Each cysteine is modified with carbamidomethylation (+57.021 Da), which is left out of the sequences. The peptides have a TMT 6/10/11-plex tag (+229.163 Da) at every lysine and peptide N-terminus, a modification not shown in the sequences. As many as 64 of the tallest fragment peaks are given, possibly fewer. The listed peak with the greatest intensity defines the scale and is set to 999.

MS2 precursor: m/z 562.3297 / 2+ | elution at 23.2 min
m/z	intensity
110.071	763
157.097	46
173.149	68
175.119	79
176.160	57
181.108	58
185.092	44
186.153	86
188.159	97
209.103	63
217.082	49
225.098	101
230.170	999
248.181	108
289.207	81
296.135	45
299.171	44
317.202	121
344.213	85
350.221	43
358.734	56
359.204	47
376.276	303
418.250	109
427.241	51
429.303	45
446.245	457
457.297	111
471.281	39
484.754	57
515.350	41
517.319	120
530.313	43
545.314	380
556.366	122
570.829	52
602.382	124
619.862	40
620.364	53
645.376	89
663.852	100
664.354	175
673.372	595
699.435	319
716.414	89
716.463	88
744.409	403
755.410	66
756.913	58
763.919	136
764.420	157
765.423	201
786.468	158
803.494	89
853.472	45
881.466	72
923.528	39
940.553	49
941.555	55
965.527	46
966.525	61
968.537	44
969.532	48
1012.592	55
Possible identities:
#1 NIVHQQR (80%)
Observed mass: 1122.645 Da
Labelled peaks:
110.071	763	imm(H)
157.097	46	n/a
173.149	68	n/a
175.119	79	y1
176.160	57	n/a
181.108	58	n/a
185.092	44	n/a
186.153	86	n/a
188.159	97	n/a
209.103	63	n/a
217.082	49	n/a
225.098	101	n/a
230.170	999	whole tag
248.181	108	n/a
289.207	81	n/a
296.135	45	n/a
299.171	44	n/a
317.202	121	n/a
344.213	85	b1
350.221	43	n/a
358.734	56	n/a
359.204	47	n/a
376.276	303	n/a
418.250	109	n/a
427.241	51	n/a
429.303	45	a2
446.245	457	n/a
457.297	111	b2
471.281	39	n/a
484.754	57	n/a
515.350	41	n/a
517.319	120	n/a
530.313	43	n/a
545.314	380	n/a
556.366	122	b3
570.829	52	n/a
602.382	124	n/a
619.862	40	n/a
620.364	53	n/a
645.376	89	n/a
663.852	100	n/a
664.354	175	n/a
673.372	595	n/a
699.435	319	n/a
716.414	89	n/a
716.463	88	n/a
744.409	403	n/a
755.410	66	n/a
756.913	58	n/a
763.919	136	n/a
764.420	157	n/a
765.423	201	n/a
786.468	158	n/a
803.494	89	n/a
853.472	45	n/a
881.466	72	n/a
923.528	39	n/a
940.553	49	n/a
941.555	55	n/a
965.527	46	n/a
966.525	61	n/a
968.537	44	n/a
969.532	48	n/a
1012.592	55	n/a
Another precursor seems to contribute: SEVQAHSPSRK, charge 3, m/z 561.99; its peaks: 376.28 [y1], 446.25 [b2], 545.31 [b3], 673.37 [b4], 716.46 [y4], 744.41 [b5], 803.49 [y5], 881.47 [b6], 940.55 [y6]

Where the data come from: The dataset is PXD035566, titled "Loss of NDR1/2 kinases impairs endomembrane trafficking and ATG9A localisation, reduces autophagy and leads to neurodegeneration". The material is from Mus musculus. Sample conditions: strain: C57BL/6J background; material: hippocampus; time: postnatal day 20; extract: total proteome (phospho-enrichment flow-through), high-pH reversed-phase fraction; tmt mix: 5 control and 5 Ndr1/2 double knockout hippocampi; fraction: high-pH fraction 4. Protease for the digest: trypsin. The measurements used Orbitrap Eclipse as the mass spectrometer and HCD for fragmentation.